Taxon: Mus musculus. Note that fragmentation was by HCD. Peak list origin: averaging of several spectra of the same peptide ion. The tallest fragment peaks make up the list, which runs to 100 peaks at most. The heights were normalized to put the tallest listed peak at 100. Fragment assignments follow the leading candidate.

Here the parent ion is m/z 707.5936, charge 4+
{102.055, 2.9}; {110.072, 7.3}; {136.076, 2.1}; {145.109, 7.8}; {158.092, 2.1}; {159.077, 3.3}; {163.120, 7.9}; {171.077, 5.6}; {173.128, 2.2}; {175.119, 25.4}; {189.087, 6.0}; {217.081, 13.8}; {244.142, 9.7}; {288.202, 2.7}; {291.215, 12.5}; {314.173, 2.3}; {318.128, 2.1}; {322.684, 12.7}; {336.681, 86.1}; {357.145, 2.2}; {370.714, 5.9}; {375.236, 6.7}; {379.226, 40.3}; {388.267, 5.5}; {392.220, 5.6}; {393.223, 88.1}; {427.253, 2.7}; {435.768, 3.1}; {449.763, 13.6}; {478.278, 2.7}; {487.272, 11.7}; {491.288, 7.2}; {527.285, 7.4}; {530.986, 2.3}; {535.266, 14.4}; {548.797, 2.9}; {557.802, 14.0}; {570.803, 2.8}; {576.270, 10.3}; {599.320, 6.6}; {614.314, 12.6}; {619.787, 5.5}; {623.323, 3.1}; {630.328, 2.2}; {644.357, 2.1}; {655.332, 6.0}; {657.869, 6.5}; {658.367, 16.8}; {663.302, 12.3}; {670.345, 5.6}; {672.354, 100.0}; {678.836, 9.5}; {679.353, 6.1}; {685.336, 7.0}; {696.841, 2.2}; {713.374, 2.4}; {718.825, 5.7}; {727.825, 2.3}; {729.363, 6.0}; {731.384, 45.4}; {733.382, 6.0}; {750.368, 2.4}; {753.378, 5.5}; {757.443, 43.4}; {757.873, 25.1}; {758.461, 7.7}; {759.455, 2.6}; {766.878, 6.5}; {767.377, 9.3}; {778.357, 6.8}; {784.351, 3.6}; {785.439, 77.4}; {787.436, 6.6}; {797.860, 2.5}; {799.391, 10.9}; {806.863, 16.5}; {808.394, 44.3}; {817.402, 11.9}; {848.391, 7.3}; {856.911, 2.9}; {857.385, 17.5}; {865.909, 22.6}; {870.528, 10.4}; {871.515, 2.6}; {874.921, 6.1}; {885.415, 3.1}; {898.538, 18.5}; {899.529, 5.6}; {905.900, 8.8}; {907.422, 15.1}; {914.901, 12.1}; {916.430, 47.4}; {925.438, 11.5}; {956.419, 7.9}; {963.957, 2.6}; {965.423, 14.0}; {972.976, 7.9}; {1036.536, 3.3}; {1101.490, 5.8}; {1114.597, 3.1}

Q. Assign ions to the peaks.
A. {"y1 +R": 175.119, "y2 +L": 288.202, "y3 +S": 375.236, "y4 +C(+57.02)": 535.266, "y6 +PV": 731.384, "y9++ +PRS(+79.97)": 576.270, "y10++ +S": 619.787, "y11++ +S": 663.302, "y12++ +E": 727.825, "y13++ +T": 778.357, "y14++ +G": 806.863, "y15++ +T": 857.385, "y16++ +D": 914.901, "y17++ +T": 965.423, "b3 +(+144.10)-RAD": 487.272, "b3++": 244.142, "b5 +AN": 672.354, "b5++": 336.681, "b6 +L": 785.439, "b6++": 393.223, "b7++ +L": 449.763, "b9 +TD": 1114.597, "b9++": 557.802, "y1-NH3": 158.092, "y6-H2O": 713.374, "y9-H3PO4++": 527.285, "y10-H3PO4++": 570.803, "y11-H3PO4++": 614.314, "y12-H2O++": 718.825, "y13-H3PO4++": 729.363, "y14-H3PO4++": 757.873, "y14-H2O++": 797.860, "y15-H3PO4++": 808.394, "y15-H2O++": 848.391, "y16-H3PO4++": 865.909, "y16-H2O++": 905.900, "y17-H3PO4++": 916.430, "y17-H2O++": 956.419, "y18-H3PO4++": 972.976, "b5-NH3": 655.332, "b8-H2O++": 491.288, "b9-H2O++": 548.797, "b10-H2O++": 599.320, "a5": 644.357, "a6": 757.443, "TG internal": 159.077, "TD-CO internal": 189.087, "TD internal": 217.081, "TDT internal": 318.128, "immonium E": 102.055, "whole tag": 145.109}

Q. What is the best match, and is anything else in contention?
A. (+144.10)-RADANLLTDTGTESSPRS(+79.97)PVC(+57.02)SLR
Confidence: good, 95%
Alternatives: none

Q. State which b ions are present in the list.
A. b3, b5, b6, b7 and b9.

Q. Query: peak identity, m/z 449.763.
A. At m/z 449.763: b7++, corresponding to the first 7 residues (RADANLL), charge 2+.

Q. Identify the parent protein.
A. Exosome complex component RRP46 (Exosc5, Q9CRA8), residues 6 to 29.

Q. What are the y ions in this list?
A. y1, y2, y3, y4, y6, y9, y10, y11, y12, y13, y14, y15, y16 and y17.